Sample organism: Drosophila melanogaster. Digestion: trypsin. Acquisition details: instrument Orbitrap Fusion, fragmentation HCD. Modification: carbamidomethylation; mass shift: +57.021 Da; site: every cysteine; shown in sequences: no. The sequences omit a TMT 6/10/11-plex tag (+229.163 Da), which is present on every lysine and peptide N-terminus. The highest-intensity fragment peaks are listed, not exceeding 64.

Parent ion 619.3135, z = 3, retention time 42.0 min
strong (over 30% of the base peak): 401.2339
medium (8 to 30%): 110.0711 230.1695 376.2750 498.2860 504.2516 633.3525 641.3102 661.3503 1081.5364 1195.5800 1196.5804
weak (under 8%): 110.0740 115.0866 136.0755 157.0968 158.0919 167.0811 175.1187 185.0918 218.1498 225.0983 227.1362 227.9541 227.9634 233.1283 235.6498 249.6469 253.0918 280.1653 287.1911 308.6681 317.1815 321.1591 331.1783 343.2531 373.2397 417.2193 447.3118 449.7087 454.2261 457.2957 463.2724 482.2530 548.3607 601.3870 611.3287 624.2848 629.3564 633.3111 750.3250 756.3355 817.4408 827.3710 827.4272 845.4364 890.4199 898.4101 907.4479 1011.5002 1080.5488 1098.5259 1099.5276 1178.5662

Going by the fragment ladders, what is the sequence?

Charge 3+ and m/z 619.3135 put the neutral mass of the precursor at 1854.919 Da.

From a start of water plus a proton (19.018), the y ions read from the C-terminal end:
y1 175.1187: +156.1009 = R
y3 417.2193: +242.1006 = possibly N + Q (order not shown)
y4 504.2516: +87.0323 = S
y5 641.3102: +137.0586 = H
y6 756.3355: +115.0253 = D
y7 827.3710: +71.0355 = A
y8 898.4101: +71.0391 = A
y9 1011.5002: +113.0901 = L/I
y10 1098.5259: +87.0257 = S
y11 1195.5800: +97.0541 = P
Delta (MH+ - last y): 660.35 = unidentified residues

b ions: N-terminus first, starting mass one proton (1.007):
b1 287.1911: +286.1838 = G with the terminal +229.16
b2 401.2339: +114.0428 = N
b3 498.2860: +97.0521 = P
b4 661.3503: +163.0643 = Y
b6 845.4364: +184.0861 = possibly P + S (order not shown)

These steps get as far as GNPYPSLAADHS[242.1006 Da]R, leaving the gaps open. Any L could be I.

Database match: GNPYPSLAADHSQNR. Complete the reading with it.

QN accounts for the 242.1006 gap (calc. 242.102).
Total: 1854.918 Da calculated, 1854.919 Da from the precursor.

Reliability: secure, 99%
Fragment matches:
175.12	y1
417.22	y3
504.25	y4
641.31	y5
321.16	y5++
756.34	y6
827.37	y7
898.41	y8
449.71	y8++
1011.50	y9
1098.53	y10
1195.58	y11
287.19	b1
401.23	b2
498.29	b3
661.35	b4
845.44	b6
158.09	y1-NH3
624.28	y5-NH3
827.43	b6-H2O
373.24	a2
633.35	a4
817.44	a6
157.10	int(PS-CO)
167.08	int(PS-H2O)
185.09	int(PS)
225.10	int(HS)
253.09	int(DH)
110.07	H immonium
136.08	Y immonium
230.17	tag ion
1196.58	y11 13C